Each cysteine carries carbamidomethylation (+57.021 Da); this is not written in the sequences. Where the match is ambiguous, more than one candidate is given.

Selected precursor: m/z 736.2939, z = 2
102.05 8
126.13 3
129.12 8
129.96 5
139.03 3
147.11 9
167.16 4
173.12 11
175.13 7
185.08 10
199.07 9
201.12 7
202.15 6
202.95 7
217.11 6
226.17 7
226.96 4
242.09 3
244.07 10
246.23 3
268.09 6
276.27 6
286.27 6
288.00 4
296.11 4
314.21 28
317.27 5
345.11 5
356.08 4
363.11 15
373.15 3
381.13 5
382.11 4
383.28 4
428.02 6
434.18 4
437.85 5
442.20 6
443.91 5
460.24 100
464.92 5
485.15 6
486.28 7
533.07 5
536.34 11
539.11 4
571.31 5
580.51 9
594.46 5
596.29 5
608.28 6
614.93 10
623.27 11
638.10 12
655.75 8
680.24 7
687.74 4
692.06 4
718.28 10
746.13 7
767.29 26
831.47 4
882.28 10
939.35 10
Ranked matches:
* DSENSGDSGYPSEK: 0.99
Chemical formula: C58H86N16O29
Calculated mass: 1470.5747 Da
Precursor error: -1.0 ppm
Share of listed intensity explained: 43%
Cleavages seen: 9 of 13
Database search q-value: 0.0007
Observed mass: 1470.573 Da
Stretches of unproven order: D1-S2, E3-S5, S12-E13
Ion assignments:
129.12 → y1-H2O
147.11 → y1
185.08 → b2-H2O
202.95 → b2
345.11 → y3-H2O
363.11 → y3
428.02 → b4-H2O
442.20 → y4-H2O
460.24 → y4
533.07 → b5
623.27 → y5
680.24 → y6
767.29 → y7
882.28 → y8
939.35 → y9

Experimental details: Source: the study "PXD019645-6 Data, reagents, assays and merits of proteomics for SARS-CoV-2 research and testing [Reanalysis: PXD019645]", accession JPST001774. The digestion used trypsin. Acquired on Orbitrap Fusion Lumos. The fragment scans are low resolution (about ±0.5 m/z).